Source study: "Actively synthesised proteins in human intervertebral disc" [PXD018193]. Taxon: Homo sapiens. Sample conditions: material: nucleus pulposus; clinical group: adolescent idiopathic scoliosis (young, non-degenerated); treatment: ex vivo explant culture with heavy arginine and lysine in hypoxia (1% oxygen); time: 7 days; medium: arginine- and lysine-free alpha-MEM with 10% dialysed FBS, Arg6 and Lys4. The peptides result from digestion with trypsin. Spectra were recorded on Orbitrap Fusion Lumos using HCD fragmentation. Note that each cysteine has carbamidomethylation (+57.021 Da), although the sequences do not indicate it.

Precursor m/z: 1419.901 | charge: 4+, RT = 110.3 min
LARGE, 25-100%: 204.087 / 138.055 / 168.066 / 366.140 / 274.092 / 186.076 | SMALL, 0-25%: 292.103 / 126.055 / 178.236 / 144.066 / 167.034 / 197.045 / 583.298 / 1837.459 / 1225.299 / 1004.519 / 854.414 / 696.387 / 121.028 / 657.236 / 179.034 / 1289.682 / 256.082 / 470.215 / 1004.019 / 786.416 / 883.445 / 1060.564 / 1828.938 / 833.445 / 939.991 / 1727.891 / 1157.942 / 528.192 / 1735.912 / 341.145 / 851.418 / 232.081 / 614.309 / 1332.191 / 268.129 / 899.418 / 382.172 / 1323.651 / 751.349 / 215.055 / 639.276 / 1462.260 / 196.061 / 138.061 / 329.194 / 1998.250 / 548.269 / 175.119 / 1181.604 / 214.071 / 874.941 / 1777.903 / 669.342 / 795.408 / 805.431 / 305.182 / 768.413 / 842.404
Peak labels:
oxonium HexNAc fragment	138.055
oxonium HexNAc fragment	144.066
oxonium HexNAc-2H2O	168.066
oxonium HexNAc-H2O	186.076
oxonium HexNAc	204.087
oxonium NeuAc-H2O	274.092
oxonium NeuAc	292.103
y3+	305.182
oxonium HexHexNAc	366.140
b4+	470.215
oxonium Hex2HexNAc	528.192
y5+	548.269
b5+	583.298
oxonium HexHexNAcNeuAc	657.236
b6+	696.387
b7+	833.445
b15-NH3++	874.941
b15++	883.445
b16++	939.991
b17++	1004.019
b17++ isotope	1004.519
b18++	1060.564
b21-NH3++	1181.604
Y1+++	1225.299
b11+	1289.682
b24++	1332.191
b26++	1462.260
Y0++	1735.912
Y1++	1837.459
Leading candidate: GFQHLLHTLNQPNHQLQLTTGNGLFIN(+2204.77)ESAK isolated at M+1
Probability correct: 0.90
Formula: C238H376N52O107
Monoisotopic mass: 5674.5579 Da
Explained intensity: 81%
Bond coverage: 12 of 30
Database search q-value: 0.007
From protein: Alpha-1-antiproteinase (SERPINA1, P34955)
Location: 117-147
Precursor neutral mass: 5675.575 Da (M+1 peak)
Order not fixed by the main ion series: G1-H4, T8-Q11, P12-Q15, T19-L24, F25-I26, N27-E28, S29-K31